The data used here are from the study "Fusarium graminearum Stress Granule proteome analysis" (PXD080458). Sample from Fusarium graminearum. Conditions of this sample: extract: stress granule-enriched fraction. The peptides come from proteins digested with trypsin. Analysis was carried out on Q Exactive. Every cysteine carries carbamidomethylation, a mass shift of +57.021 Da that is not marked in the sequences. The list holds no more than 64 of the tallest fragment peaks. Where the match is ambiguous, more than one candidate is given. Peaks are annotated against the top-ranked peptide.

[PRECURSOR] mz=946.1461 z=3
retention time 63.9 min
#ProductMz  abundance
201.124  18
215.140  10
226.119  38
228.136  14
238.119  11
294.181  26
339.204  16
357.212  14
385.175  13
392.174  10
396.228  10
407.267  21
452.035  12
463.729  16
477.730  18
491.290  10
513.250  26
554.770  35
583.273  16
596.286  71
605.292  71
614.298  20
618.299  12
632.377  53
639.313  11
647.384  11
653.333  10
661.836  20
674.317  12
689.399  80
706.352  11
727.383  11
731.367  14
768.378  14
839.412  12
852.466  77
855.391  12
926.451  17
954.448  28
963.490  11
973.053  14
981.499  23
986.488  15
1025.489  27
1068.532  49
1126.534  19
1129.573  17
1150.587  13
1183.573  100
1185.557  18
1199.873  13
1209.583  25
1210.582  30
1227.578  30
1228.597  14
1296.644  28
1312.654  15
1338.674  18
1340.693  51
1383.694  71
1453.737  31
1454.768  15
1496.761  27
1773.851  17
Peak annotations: 201.124 IS internal, 215.140 TL internal, 226.119 PQ internal, 228.136 GVA internal, 294.181 y2, 339.204 PQL internal, 396.228 GPQL internal, 407.267 y3, 477.730 b8++, 513.250 b9++, 554.770 b10-H2O++, 583.273 y10-H2O++, 605.292 b11-H2O++, 614.298 b11++, 632.377 y5, 661.836 b12-H2O++, 689.399 y6, 727.383 b13++, 852.466 y7, 855.391 b7, 926.451 a8, 954.448 b8, 963.490 y8-H2O, 981.499 y8, 1025.489 b9, 1068.532 y9, 1126.534 b10, 1183.573 y10, 1209.583 b11-H2O, 1210.582 b11-H2O M+1, 1227.578 b11, 1296.644 y11, 1340.693 b12, 1383.694 y12, 1453.737 b13, 1496.761 y13
Ranked matches:
  AYM(ox)RPYGVATTLISLDSEYGPQLFK (very strong, 99%)
Chemical formula: C130H198N30O39S
Precursor mass error: +0.4 ppm
Share of listed intensity explained: 73%
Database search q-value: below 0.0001
Protein match: Proteasome alpha-type subunits domain-containing protein (FUG_LOCUS35036, A0A2H3FFK4)
Species: Gibberella zeae